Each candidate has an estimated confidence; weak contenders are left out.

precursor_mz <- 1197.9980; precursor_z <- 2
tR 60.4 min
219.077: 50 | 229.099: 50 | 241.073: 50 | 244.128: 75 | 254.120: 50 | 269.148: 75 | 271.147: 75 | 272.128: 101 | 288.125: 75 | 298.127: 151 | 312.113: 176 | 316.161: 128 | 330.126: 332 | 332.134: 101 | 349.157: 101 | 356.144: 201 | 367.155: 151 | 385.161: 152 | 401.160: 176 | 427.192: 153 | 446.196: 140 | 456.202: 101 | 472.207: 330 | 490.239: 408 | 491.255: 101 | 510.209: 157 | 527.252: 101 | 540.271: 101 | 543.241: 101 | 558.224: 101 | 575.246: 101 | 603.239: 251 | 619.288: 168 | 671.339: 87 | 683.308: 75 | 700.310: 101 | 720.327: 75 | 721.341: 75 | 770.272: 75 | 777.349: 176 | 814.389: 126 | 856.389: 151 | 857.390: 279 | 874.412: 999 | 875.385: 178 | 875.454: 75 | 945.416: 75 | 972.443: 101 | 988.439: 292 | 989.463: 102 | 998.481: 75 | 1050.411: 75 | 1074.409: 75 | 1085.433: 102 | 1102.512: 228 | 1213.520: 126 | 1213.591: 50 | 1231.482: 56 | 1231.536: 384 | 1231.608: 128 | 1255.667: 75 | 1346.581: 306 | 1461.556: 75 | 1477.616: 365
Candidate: AAEEAMLSDMDENNPGTEWER, 0.99
Calculated monoisotopic mass: 2393.9740 Da | Precursor error: +3.1 ppm | Bond coverage: 14 of 20 | Order taken from the database: A1-E3, L7-D9, W19-R21
Fragment assignments:
244.128  a3
272.128  b3
401.160  b4
472.207  b5
490.239  y3
603.239  b6
619.288  y4
720.327  y5
777.349  y6
856.389  y7-18
857.390  y7-17
874.412  y7
988.439  y8
1102.512  y9
1213.520  y10-18
1231.536  y10
1346.581  y11
1477.616  y12

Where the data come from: Organism(s): Oncorhynchus mykiss. The sample: material: posterior intestinal mucosa; treatment: Yersinia ruckeri biotype 2 (A7959-11) bath exposure; time: 3 days post exposure; extract: FASP tryptic digest. The digestion used trypsin. Instrument used: TripleTOF 5600.